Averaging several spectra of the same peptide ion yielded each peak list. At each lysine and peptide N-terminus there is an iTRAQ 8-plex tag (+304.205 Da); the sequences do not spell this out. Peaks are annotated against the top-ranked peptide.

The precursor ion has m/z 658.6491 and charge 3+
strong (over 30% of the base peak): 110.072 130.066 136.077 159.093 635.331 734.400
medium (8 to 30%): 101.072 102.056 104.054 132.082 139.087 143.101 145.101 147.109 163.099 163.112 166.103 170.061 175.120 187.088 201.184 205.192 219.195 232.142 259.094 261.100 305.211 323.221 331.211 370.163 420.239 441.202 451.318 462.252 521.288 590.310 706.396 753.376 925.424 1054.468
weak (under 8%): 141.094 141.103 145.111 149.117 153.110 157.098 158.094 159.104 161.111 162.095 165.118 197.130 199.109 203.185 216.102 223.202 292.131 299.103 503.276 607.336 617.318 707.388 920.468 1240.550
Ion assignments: 175.12 y1 +R | 232.14 y2 +G | 331.21 y3 +V | 462.25 y4 +M | 590.31 y5 +Q | 753.38 y6 +Y | 925.42 y8 +GD | 1054.47 y9 +E | 1240.55 y10 +W | 420.24 b1 +D | 521.29 b2 +T | 635.33 b3 +N | 734.40 b4 +V | 920.47 b5 +W | 158.09 y1-NH3 | 503.28 b2-H2O | 617.32 b3-H2O | 607.34 a3 | 157.10 int. VG | 216.10 int. TN | 292.13 int. YQ | 101.07 imm(Q) | 102.06 imm(E) | 104.05 imm(M) | 136.08 imm(Y) | 159.09 imm(W) | 305.21 whole tag
Match: DTNVWEGDYQMVGR (confident)
PTMs: only the fixed ones | Formula: C78[13C]7H128N23[15N]O28S | Calculated mass: 1972.9256 Da | Matched intensity: 51% | Residues whose order the peaks leave open: G7-D8

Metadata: Source species: Escherichia coli. How were the ions fragmented? By HCD.